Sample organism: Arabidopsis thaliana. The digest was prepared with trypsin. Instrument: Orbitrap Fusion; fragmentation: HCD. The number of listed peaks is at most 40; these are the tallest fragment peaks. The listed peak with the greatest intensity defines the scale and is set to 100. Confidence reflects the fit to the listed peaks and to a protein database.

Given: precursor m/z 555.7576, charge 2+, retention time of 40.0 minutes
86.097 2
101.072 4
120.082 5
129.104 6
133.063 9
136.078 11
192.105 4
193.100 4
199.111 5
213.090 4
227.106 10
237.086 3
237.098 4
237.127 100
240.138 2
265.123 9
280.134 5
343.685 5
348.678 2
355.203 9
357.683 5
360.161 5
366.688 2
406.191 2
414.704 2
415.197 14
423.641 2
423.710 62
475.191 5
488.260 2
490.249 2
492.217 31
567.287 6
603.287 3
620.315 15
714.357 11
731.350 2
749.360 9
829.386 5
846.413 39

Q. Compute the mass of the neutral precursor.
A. 1109.501 Da, where the mass equals 2 times (m/z − 1.00728).

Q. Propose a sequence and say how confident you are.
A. TYPEKPDFN
Match confidence: 99%

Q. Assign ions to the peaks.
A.
| m/z | ion |
|---|---|
| 120.082 | F immonium |
| 133.063 | y1 |
| 136.078 | Y immonium |
| 199.111 | int. PE-28 |
| 213.090 | int. PD |
| 227.106 | int. PE |
| 237.127 | a2 |
| 265.123 | b2 |
| 280.134 | y2 |
| 355.203 | int. PEK |
| 360.161 | int. PDF |
| 414.704 | y7-18^2 |
| 415.197 | y7-17^2 |
| 423.710 | y7^2 |
| 475.191 | y4-17 |
| 488.260 | int. KPDF |
| 492.217 | y4 |
| 567.287 | int. PEKPD |
| 603.287 | y5-17 |
| 620.315 | y5 |
| 714.357 | int. PEKPDF |
| 731.350 | y6-18 |
| 749.360 | y6 |
| 829.386 | y7-17 |
| 846.413 | y7 |

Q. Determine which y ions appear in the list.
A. y1, y2, y4, y5, y6 and y7.

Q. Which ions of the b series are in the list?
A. b2.

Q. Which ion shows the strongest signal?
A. The ion at m/z 237.127 is a2, corresponding to the first 2 residues (TY), charge 1+, minus CO.

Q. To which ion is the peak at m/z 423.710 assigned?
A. m/z 423.710 represents y7^2, namely the last 7 residues (PEKPDFN), charge 2+.